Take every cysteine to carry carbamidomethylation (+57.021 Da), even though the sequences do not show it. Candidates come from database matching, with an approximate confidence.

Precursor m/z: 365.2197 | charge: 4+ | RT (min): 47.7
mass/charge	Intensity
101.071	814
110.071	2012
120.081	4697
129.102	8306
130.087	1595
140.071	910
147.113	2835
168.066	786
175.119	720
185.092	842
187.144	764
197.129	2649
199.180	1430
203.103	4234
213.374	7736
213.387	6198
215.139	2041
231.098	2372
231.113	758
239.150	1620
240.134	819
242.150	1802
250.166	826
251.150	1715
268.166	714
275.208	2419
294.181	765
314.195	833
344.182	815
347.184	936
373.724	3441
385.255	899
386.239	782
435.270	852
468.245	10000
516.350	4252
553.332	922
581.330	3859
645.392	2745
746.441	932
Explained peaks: 147.113 = y1 +K, 275.208 = y2 +K, 516.350 = y4 +LQ, 645.392 = y5 +E, 746.441 = y6 +T, 373.724 = y6++, 129.102 = y1-H2O, 130.087 = y1-NH3, 385.255 = y3-H2O, 386.239 = y3-NH3, 250.166 = y4-NH3++, 314.195 = y5-H2O++, 468.245 = b4-H2O, 581.330 = b5-H2O, 215.139 = a2, 344.182 = int(LTE), 101.071 = imm Q
Best match: ELKDLLTELQKK
P(correct): 0.90
Mods: none; Formula: C65H116N16O21; Monoisotopic mass: 1456.8501 Da; Intensity explained: 51%; Bond coverage: 5 of 11; Taxon: Homo sapiens; Neutral mass: 1456.850 Da; Residues the ladder does not order: E1-L6, L9-Q10

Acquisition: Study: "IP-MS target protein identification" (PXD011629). Recorded for this sample: material: SDS-PAGE gel band of immunoprecipitate; treatment: immunoprecipitation with monoclonal antibody; extract: antibody pull-down, in-gel digest. The digesting enzyme was trypsin. Fragmentation type: HCD.